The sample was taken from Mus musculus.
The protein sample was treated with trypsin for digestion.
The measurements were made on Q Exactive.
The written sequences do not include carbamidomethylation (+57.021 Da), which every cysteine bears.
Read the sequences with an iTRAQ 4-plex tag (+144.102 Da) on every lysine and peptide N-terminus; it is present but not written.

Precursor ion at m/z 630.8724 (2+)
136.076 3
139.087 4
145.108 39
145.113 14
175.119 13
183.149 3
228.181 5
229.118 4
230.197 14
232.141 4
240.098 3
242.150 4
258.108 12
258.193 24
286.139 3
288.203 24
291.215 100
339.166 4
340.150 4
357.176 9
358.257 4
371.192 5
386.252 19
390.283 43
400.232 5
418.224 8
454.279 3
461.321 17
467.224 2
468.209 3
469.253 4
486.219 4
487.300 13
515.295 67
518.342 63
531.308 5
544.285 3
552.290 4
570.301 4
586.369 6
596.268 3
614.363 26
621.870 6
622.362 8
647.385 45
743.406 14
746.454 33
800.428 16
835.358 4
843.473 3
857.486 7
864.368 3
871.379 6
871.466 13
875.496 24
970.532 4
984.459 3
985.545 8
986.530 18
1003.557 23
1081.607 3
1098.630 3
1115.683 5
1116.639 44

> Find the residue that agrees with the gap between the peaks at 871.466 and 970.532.
It works out to 99.066, which fits valine (V) (residue mass 99.068).

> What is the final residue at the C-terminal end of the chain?
K = lysine.

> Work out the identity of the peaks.
145.108  intact tag
229.118  EV internal
230.197  a1
240.098  QE-18 internal
258.108  QE internal
258.193  b1
286.139  VEG internal
291.215  y1
339.166  QEV-18 internal
357.176  QEV internal
358.257  a2
386.252  b2
390.283  y2
461.321  y3
486.219  QEVE internal
487.300  a3
515.295  b3
518.342  y4
586.369  a4
614.363  b4
621.870  prec-18(2+)
622.362  prec-17(2+)
647.385  y5
743.406  b5
746.454  y6
800.428  b6
843.473  a7
857.486  y7-18
871.466  b7
875.496  y7
970.532  b8
985.545  y8-18
986.530  y8-17
1003.557  y8

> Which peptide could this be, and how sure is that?
LQEVEGAVK
Match probability: 99%
Next best: n/a

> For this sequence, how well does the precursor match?
The calculated m/z comes out at 630.8737, for an error of -2.1 ppm.

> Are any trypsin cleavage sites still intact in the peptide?
The peptide contains none.

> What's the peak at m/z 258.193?
The peak at m/z 258.193 is assigned to b1, which represents the first residue (L), charge 1+.

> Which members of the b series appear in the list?
b1, b2, b3, b4, b5, b6, b7 and b8.